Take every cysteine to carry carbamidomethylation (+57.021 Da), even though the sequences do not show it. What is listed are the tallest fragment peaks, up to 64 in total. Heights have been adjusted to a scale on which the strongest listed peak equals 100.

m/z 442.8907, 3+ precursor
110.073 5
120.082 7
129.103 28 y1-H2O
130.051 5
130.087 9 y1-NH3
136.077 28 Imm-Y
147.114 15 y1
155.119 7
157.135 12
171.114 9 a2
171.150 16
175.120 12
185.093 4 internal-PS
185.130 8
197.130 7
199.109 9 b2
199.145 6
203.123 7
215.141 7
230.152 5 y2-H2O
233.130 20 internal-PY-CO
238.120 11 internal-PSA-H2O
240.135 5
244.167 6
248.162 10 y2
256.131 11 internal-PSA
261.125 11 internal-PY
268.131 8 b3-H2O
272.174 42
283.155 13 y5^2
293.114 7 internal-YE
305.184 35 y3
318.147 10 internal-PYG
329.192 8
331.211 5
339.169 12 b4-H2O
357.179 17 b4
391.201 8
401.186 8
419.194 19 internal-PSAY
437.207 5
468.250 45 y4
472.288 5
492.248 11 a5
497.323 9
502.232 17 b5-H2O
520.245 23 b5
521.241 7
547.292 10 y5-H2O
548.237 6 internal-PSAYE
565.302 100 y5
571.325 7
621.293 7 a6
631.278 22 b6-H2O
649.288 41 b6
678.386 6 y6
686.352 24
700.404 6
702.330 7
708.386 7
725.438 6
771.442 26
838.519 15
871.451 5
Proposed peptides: {"TPSAYELPYGTK": "99%"}
Mods: none
Molecular formula: C61H91N13O20
Precursor mass error: -0.0 ppm
Protein: CMP-N-acetylneuraminate-beta-galactosamide-alpha-2,3-sialyltransferase 4 (ST3GAL4, Q11206)
Protein positions: 80-91
Species: Homo sapiens
Neutral mass: 1325.650 Da

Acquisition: The material is from Homo sapiens. Digestion of the proteins employed trypsin. Peptides were fragmented with HCD.